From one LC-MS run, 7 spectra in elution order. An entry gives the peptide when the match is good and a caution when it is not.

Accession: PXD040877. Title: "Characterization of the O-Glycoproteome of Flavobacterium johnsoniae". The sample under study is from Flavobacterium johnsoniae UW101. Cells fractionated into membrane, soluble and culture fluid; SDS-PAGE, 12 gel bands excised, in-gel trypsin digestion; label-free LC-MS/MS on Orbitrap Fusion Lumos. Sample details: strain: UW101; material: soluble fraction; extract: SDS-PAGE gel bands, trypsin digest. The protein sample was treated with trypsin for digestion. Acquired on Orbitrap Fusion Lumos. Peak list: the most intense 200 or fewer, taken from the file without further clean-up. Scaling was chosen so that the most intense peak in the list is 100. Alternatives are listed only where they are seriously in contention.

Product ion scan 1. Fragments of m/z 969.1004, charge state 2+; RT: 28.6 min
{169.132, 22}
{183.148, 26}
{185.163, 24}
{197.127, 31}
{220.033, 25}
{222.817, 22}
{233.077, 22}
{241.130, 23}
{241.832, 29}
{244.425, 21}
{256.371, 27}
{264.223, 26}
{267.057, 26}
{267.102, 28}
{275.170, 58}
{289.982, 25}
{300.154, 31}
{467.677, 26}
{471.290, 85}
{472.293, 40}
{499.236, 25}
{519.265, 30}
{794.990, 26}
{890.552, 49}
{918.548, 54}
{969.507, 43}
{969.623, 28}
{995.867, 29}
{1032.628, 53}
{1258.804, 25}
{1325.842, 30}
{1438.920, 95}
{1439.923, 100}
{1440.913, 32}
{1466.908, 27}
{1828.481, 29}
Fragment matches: y(3) +AGK = 275.17 | y(5) +PV = 471.29 | b(8) = 918.55 | b(13) = 1466.91 | a(8) = 890.55 | a(13) = 1438.92 | y(5) isotope = 472.29 | a(13) isotope = 1439.92
Ranking:
1) LRPHTLTVPKPLIPVAGK 0.60

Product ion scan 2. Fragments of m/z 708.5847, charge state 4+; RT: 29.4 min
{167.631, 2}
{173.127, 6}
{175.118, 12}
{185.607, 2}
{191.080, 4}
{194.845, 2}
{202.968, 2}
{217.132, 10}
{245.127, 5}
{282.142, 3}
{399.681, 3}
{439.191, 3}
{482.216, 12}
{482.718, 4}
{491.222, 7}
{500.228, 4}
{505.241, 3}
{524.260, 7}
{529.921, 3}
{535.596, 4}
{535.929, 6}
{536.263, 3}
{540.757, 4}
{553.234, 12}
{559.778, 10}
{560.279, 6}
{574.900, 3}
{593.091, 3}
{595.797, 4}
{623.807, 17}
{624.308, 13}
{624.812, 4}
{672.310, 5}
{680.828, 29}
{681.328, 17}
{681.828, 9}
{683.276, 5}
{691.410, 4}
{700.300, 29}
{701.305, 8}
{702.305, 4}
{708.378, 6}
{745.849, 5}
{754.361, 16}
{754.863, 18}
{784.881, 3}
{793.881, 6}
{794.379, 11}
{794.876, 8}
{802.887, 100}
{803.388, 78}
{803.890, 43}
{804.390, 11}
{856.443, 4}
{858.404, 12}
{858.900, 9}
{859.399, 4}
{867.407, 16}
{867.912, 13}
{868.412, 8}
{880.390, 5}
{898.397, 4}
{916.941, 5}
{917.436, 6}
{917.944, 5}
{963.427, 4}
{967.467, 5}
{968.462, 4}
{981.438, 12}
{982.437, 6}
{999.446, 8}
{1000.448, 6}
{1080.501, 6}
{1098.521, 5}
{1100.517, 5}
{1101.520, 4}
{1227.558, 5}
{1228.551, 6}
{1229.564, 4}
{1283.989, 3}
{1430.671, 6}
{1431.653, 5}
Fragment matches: y(1) +R = 175.12 | y(10)++ = 524.26 | y(11)++ +A = 559.78 | y(13)++ +GA = 623.81 | y(14)++ +N = 680.83 | y(15)++ +F = 754.36 | y(16)++ +P = 802.89 | y(16)+++ = 535.60 | y(17)++ +E = 867.41 | y(18)++ +V = 916.94 | y(19)++ +T = 967.47 | b(4) = 439.19 | b(5) +N = 553.23 | b(6) +F = 700.30 | b(8) +PT = 898.40 | b(9) +T = 999.45 | b(9)++ = 500.23 | b(10) +V = 1098.52 | b(11) +E = 1227.56 | y(14)-NH3++ = 672.31 | y(15)-NH3++ = 745.85 | y(16)-H2O++ = 793.88 | y(16)-NH3++ = 794.38 | y(17)-H2O++ = 858.40 | b(6)-NH3 = 683.28 | b(8)-H2O = 880.39 | b(9)-H2O = 981.44 | b(9)-H2O++ = 491.22 | b(10)-H2O = 1080.50 | b(10)-H2O++ = 540.76 | b(19)-NH3++ = 963.43 | int(FP-CO) = 217.13 | int(FP) = 245.13 | y(16)+++ isotope = 535.93 | y(16)+++ 2nd isotope = 536.26 | y(11)++ isotope = 560.28 | y(13)++ isotope = 624.31 | y(13)++ 2nd isotope = 624.81 | y(14)++ isotope = 681.33 | y(14)++ 2nd isotope = 681.83 | b(6) isotope = 701.31 | b(6) 2nd isotope = 702.31 | y(15)++ isotope = 754.86 | y(16)-NH3++ isotope = 794.88 | y(16)++ isotope = 803.39 | y(16)++ 2nd isotope = 803.89 | y(16)++ 3rd isotope = 804.39 | y(17)-H2O++ isotope = 858.90 | y(17)-H2O++ 2nd isotope = 859.40 | y(17)++ isotope = 867.91 | y(17)++ 2nd isotope = 868.41 | y(18)++ isotope = 917.44 | y(18)++ 2nd isotope = 917.94 | b(9)-H2O isotope = 982.44 | b(9) isotope = 1000.45 | b(11) isotope = 1228.55 | b(11) 2nd isotope = 1229.56
Ranking:
1) AETHNFPTTVEPFNGAATGSGGEIRDR 0.99
Formula: C120H183N37O43
Intensity explained: 88%

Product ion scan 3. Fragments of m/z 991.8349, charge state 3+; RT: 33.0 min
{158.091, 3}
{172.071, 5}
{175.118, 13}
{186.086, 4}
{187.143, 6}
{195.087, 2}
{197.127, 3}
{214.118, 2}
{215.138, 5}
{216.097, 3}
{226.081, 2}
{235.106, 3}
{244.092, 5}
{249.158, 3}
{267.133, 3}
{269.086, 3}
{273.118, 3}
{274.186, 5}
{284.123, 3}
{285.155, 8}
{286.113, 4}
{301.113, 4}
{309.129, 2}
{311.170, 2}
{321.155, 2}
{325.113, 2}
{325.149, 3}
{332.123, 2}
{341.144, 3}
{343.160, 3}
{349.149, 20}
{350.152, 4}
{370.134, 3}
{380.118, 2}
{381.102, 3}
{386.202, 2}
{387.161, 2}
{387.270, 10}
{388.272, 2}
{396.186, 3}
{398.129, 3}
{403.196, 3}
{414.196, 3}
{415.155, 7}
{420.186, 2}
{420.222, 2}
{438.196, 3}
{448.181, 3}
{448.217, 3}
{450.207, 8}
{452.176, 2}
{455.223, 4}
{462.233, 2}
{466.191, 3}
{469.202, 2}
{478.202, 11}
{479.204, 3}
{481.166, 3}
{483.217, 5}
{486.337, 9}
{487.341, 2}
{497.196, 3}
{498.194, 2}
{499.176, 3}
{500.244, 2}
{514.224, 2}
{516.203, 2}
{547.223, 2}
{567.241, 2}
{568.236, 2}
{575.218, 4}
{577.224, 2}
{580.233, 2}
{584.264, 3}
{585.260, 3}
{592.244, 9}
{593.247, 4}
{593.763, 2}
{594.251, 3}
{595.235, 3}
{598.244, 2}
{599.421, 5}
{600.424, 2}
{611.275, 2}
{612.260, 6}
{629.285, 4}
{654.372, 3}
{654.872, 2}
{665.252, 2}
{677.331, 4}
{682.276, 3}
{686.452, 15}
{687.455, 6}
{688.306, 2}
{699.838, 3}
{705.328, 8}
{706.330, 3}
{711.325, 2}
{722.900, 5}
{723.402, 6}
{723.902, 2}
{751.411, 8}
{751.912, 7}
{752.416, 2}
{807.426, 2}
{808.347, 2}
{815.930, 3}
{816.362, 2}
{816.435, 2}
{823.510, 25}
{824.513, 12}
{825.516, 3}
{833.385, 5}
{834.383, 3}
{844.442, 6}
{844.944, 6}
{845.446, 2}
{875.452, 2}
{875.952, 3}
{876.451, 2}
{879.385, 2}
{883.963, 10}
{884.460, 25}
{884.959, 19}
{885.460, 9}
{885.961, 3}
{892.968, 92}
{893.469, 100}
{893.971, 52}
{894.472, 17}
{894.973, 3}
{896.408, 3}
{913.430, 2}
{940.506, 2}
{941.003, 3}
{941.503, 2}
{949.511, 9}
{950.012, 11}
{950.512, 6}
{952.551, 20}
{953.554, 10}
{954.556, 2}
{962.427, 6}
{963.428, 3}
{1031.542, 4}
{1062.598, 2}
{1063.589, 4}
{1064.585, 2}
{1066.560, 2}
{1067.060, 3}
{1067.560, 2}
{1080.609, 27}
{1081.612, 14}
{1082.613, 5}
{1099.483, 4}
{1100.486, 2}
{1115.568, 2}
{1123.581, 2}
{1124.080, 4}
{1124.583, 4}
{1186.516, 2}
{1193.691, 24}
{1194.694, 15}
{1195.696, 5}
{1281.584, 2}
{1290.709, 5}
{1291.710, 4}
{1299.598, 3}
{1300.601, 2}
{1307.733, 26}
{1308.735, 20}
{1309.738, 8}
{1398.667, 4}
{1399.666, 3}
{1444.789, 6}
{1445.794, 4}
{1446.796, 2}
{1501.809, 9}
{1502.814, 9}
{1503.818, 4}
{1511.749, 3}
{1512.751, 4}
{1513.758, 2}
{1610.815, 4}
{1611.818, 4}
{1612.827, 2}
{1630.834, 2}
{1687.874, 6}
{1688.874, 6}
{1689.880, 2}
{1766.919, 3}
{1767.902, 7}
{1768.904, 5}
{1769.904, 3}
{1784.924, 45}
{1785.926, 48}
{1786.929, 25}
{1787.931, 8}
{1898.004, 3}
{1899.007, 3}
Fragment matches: y(1) +R = 175.12 | y(2) +V = 274.19 | y(3) +L = 387.27 | y(4) +V = 486.34 | y(5) +I = 599.42 | y(6) +S = 686.45 | y(7) +H = 823.51 | y(8) +E = 952.55 | y(9) +Q = 1080.61 | y(10) +L = 1193.69 | y(11) +N = 1307.73 | y(11)++ = 654.37 | y(12) +H = 1444.79 | y(12)++ = 722.90 | y(13) +G = 1501.81 | y(13)++ = 751.41 | y(14)++ +E = 815.93 | y(15) +G = 1687.87 | y(15)++ = 844.44 | y(16) +P = 1784.92 | y(16)++ = 892.97 | y(17) +I = 1898.00 | y(17)++ = 949.51 | y(19)++ +AY = 1066.56 | y(20)++ +N = 1123.58 | b(2) +LT = 215.14 | b(4) +NG = 386.20 | b(5) +N = 500.24 | b(6) +E = 629.29 | b(9) +VNA = 913.43 | y(1)-NH3 = 158.09 | y(9)-H2O = 1062.60 | y(9)-NH3 = 1063.59 | y(11)-NH3 = 1290.71 | y(14)-NH3++ = 807.43 | y(16)-H2O = 1766.92 | y(16)-NH3 = 1767.90 | y(16)-H2O++ = 883.96 | y(16)-NH3++ = 884.46 | y(17)-H2O++ = 940.51 | y(17)-NH3++ = 941.00 | b(2)-H2O = 197.13 | b(3)-H2O = 311.17 | b(5)-NH3 = 483.22 | b(6)-H2O = 611.28 | b(6)-NH3 = 612.26 | b(7)-NH3 = 711.33 | b(9)-NH3 = 896.41 | a(2) = 187.14 | int(NG) = 172.07 | int(NA) = 186.09 | int(GH) = 195.09 | int(VN) = 214.12 | int(TN) = 216.10 | int(NE-H2O) = 226.08 | int(AY) = 235.11 | int(NE) = 244.09 | int(TNG) = 273.12 | int(PGE) = 284.12 | int(VNA) = 285.16 | int(NGN) = 286.11 | int(GNE) = 301.11 | int(GHN) = 309.13 | int(NEV-H2O) = 325.15 | int(PGEG) = 341.14 | int(NEV) = 343.16 | int(NAY) = 349.15 | int(TNGN) = 387.16 | int(EVNA) = 414.20 | int(NGNE) = 415.16 | int(VNAY) = 448.22 | int(NAYI) = 462.23 | int(PGEGH) = 478.20 | int(PGEGHN) = 592.24 | int(NAY) isotope = 350.15 | y(3) isotope = 388.27 | int(PGEGH) isotope = 479.20 | y(4) isotope = 487.34 | int(PGEGHN) isotope = 593.25 | y(5) isotope = 600.42 | y(11)++ isotope = 654.87 | y(6) isotope = 687.46 | y(12)++ isotope = 723.40 | y(12)++ 2nd isotope = 723.90 | y(13)++ isotope = 751.91 | y(13)++ 2nd isotope = 752.42 | y(14)++ isotope = 816.44 | y(7) isotope = 824.51 | y(7) 2nd isotope = 825.52 | y(15)++ isotope = 844.94 | y(15)++ 2nd isotope = 845.45 | y(16)-NH3++ isotope = 884.96 | y(16)-NH3++ 2nd isotope = 885.46 | y(16)-NH3++ 3rd isotope = 885.96 | y(16)++ isotope = 893.47 | y(16)++ 2nd isotope = 893.97 | y(16)++ 3rd isotope = 894.47 | y(17)-NH3++ isotope = 941.50 | y(17)++ isotope = 950.01 | y(17)++ 2nd isotope = 950.51 | y(8) isotope = 953.55 | y(8) 2nd isotope = 954.56 | y(9)-NH3 isotope = 1064.59 | y(19)++ isotope = 1067.06 | y(19)++ 2nd isotope = 1067.56 | y(9) isotope = 1081.61 | y(9) 2nd isotope = 1082.61 | y(20)++ isotope = 1124.08 | y(20)++ 2nd isotope = 1124.58 | y(10) isotope = 1194.69 | y(10) 2nd isotope = 1195.70 | y(11)-NH3 isotope = 1291.71 | y(11) isotope = 1308.74 | y(11) 2nd isotope = 1309.74 | y(12) isotope = 1445.79 | y(12) 2nd isotope = 1446.80 | y(13) isotope = 1502.81 | y(13) 2nd isotope = 1503.82 | y(15) isotope = 1688.87 | y(15) 2nd isotope = 1689.88 | y(16)-NH3 isotope = 1768.90 | y(16)-NH3 2nd isotope = 1769.90 | y(16) isotope = 1785.93 | y(16) 2nd isotope = 1786.93 | y(16) 3rd isotope = 1787.93 | y(17) isotope = 1899.01
Ranking:
1) LTNGNEVNAYIPGEGHNLQEHSIVLVR 0.99
Formula: C129H205N39O42
Intensity explained: 84%

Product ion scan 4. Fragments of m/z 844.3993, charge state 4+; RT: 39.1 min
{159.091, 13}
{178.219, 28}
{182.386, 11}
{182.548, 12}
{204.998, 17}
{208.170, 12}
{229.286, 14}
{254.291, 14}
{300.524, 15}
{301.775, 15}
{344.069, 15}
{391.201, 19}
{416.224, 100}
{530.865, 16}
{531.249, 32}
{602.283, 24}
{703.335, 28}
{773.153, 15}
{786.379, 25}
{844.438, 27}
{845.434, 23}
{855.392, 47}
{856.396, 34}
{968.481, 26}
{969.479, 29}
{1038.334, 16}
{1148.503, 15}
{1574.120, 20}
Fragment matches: y(4) = 416.22 | y(5) +D = 531.25 | y(6) +A = 602.28 | y(7) +T = 703.34 | b(7) = 855.39 | b(8) +I = 968.48 | b(7) isotope = 856.40 | b(8) isotope = 969.48
Ranking:
1) VIHDNFEIVEGLM(ox)TTVHATTSTQMTADGPSR 0.35
2) VIHDNFEIVEGLMTTVHATTSTQM(ox)TADGPSR 0.25
The fragments leave the site open.

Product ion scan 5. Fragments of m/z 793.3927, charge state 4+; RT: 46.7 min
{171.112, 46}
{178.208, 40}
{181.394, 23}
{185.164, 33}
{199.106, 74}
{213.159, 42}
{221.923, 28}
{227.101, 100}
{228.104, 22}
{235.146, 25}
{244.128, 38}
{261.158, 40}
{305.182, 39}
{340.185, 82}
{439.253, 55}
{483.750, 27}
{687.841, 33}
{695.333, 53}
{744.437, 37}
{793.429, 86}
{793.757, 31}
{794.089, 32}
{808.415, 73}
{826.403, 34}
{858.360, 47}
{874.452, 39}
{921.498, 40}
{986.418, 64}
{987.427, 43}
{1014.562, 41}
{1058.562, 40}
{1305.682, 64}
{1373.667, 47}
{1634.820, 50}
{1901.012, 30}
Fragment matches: y(3) +ASK = 305.18 | y(6) +FNE = 695.33 | y(7) +I = 808.42 | y(8) +L = 921.50 | y(9) +H = 1058.56 | y(12) +DEA = 1373.67 | b(8) = 858.36 | b(9) +Q = 986.42 | int(PEL) = 340.19 | int(PELV) = 439.25 | b(9) isotope = 987.43
Ranking:
1) MPEKGDAEQPELVIFIDEAHLIFNEASK 0.90
Formula: C142H220N34O46S
Intensity explained: 36%

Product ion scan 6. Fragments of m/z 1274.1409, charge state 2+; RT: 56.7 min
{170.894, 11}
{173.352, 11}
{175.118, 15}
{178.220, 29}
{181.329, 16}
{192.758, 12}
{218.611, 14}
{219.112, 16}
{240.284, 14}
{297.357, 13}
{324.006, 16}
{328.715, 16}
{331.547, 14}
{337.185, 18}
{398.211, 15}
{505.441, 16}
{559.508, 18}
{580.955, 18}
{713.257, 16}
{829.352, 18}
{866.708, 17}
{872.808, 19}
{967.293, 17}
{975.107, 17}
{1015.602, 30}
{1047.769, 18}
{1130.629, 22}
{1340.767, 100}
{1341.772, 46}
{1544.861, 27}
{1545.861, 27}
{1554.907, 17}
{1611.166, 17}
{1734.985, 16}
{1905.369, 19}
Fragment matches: y(1) +R = 175.12 | y(9) = 1015.60 | y(10) +D = 1130.63 | y(12) +PI = 1340.77 | y(14) +GF = 1544.86 | b(2) +AF = 219.11 | y(12) isotope = 1341.77 | y(14) isotope = 1545.86
Ranking:
1) AFELYDTYGFPIDLTALILSER 0.90
Formula: C120H179N25O36
Intensity explained: 39%

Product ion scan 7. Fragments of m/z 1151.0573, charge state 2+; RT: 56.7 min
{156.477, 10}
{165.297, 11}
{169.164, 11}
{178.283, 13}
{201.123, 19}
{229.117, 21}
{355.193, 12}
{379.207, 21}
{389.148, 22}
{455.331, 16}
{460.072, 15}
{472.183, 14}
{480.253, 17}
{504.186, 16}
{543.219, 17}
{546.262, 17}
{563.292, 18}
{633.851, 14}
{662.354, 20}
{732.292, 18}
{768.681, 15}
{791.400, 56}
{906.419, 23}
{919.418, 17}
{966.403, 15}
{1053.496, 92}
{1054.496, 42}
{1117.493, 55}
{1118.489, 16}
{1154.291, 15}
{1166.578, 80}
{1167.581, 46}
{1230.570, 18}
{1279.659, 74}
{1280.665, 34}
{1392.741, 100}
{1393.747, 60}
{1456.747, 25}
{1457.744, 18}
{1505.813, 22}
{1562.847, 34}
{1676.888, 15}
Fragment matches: y(3) +GFR = 379.21 | y(4) +T = 480.25 | y(9) = 1117.49 | y(10) +I = 1230.57 | y(12) +LL = 1456.75 | b(2) +DL = 229.12 | b(3) +C(cam) = 389.15 | b(7) = 732.29 | y(5)-CH4SO = 563.29 | y(6)-CH4SO = 662.35 | y(7)-CH4SO = 791.40 | y(9)-CH4SO = 1053.50 | y(10)-CH4SO = 1166.58 | y(11)-CH4SO = 1279.66 | y(12)-CH4SO = 1392.74 | y(14)-CH4SO = 1562.85 | y(15)-CH4SO = 1676.89 | b(4)-H2O = 472.18 | b(5)-H2O = 543.22 | a(2) = 201.12 | y(9)-CH4SO isotope = 1054.50 | y(9) isotope = 1118.49 | y(10)-CH4SO isotope = 1167.58 | y(11)-CH4SO isotope = 1280.67 | y(12)-CH4SO isotope = 1393.75 | y(12) isotope = 1457.74
Ranking:
1) DLC(cam)TANGILLIFDEVM(ox)TGFR 0.90
Formula: C101H161N25O32S2
Intensity explained: 80%